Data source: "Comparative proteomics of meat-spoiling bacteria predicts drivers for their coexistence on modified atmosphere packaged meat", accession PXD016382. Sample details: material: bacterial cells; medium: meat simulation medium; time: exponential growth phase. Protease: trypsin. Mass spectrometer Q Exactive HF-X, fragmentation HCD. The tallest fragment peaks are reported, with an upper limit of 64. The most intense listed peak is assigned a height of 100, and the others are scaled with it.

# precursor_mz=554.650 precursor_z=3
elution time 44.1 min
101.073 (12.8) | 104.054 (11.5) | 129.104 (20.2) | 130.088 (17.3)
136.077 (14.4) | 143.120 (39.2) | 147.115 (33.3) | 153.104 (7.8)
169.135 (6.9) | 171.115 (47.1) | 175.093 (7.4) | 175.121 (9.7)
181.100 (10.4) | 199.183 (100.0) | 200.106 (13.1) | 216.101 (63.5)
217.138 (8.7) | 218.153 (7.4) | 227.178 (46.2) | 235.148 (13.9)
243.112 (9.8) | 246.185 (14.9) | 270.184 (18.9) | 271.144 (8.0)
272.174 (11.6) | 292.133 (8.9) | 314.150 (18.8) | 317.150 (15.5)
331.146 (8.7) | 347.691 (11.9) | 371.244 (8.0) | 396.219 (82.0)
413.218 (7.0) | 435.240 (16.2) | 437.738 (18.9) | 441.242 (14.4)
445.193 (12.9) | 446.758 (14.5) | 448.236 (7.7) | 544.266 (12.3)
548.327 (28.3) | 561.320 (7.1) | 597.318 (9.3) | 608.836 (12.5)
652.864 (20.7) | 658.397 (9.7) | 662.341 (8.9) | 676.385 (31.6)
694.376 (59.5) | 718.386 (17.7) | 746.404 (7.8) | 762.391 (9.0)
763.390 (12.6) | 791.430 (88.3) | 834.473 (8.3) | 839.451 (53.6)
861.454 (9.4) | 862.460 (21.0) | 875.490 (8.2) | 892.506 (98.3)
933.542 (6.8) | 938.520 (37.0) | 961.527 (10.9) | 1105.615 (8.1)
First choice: ILMAQNVPHNVLNAK
Chance of being right: 99%
Modified residues: none; Bond coverage: 7 of 14; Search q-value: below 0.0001; Measured neutral mass: 1660.928 Da
Interpreted peaks:
* 101.073 = Imm-Q
* 104.054 = Imm-M
* 129.104 = y1-H2O
* 130.088 = y1-NH3
* 147.115 = y1
* 199.183 = a2
* 218.153 = y2
* 227.178 = b2
* 314.150 = AQN internal
* 331.146 = MAQ internal
* 413.218 = AQNV internal
* 445.193 = MAQN internal
* 446.758 = y8^2
* 448.236 = NVPH internal
* 561.320 = PHNVL internal
* 608.836 = y11-NH3^2
* 652.864 = y12^2
* 658.397 = y6
* 718.386 = y13^2
* 875.490 = y8-NH3
* 892.506 = y8
* 1105.615 = y10
Probable co-eluting peptide: AVVYQIYPR/2 at m/z 554.82, with b2 171.115, y1 175.121, b3 270.184, y2 272.174, y3 435.240, y4 548.327, y5 676.385, y6 839.451, y7 938.520